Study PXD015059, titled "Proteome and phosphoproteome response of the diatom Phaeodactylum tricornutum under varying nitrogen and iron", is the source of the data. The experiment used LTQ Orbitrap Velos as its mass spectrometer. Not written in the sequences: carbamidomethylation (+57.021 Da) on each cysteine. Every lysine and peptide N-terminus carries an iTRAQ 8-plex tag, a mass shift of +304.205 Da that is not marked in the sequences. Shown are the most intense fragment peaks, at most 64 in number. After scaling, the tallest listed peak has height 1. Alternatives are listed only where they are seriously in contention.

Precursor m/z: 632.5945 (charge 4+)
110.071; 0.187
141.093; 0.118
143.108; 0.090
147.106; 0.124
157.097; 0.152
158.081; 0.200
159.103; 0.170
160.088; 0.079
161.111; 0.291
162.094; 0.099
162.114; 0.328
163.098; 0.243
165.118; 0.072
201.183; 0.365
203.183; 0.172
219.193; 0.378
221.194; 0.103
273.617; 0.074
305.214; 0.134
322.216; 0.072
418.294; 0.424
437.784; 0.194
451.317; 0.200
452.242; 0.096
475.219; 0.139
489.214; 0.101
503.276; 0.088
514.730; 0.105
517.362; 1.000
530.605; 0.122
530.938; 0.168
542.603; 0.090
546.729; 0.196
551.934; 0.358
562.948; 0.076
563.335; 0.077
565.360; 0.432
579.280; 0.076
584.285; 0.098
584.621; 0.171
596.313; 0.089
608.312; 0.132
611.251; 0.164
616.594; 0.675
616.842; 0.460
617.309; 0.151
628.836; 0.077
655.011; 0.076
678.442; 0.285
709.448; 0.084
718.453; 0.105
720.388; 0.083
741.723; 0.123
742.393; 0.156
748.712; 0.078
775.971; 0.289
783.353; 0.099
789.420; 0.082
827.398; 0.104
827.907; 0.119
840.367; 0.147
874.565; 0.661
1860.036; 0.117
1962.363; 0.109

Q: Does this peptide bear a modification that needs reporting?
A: Yes, specifically oxidation on M1.

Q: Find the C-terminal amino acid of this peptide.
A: The residue is lysine (K).

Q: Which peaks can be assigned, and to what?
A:
y1 +K 451.317
y2 +N 565.360
y3 +L 678.442
y5 +PV 874.565
y5^2+ 437.784
y7^2+ +EK 718.453
y8^2+ +D 775.971
y9^3+ +H 563.335
b1 +M(ox) 452.242
b4 +DSE 783.353
b5 +G 840.367
b6^2+ +H 489.214
b7^2+ +D 546.729
b8^2+ +E 611.251
b9^2+ +K 827.398
b9^3+ 551.934
b10^3+ +P 584.285
b11^3+ +V 617.309
b12^3+ +L 655.011
y7-H2O^2+ 709.448
b2-CH4SO 503.276
precursor-CH4SO^4+ 616.594
Imm-H 110.071
whole tag 305.214
b10^3+ isotope 584.621
precursor-CH4SO^4+ isotope 616.842
b9^2+ isotope 827.907

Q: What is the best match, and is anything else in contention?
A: M(ox)DSEGHDEKPVLNK (99%)

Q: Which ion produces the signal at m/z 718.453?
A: m/z 718.453: y7^2+, the last 7 residues (EKPVLNK), charge 2+.

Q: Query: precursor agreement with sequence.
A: Since the calculated m/z is 632.5952, the error works out to -1.1 ppm.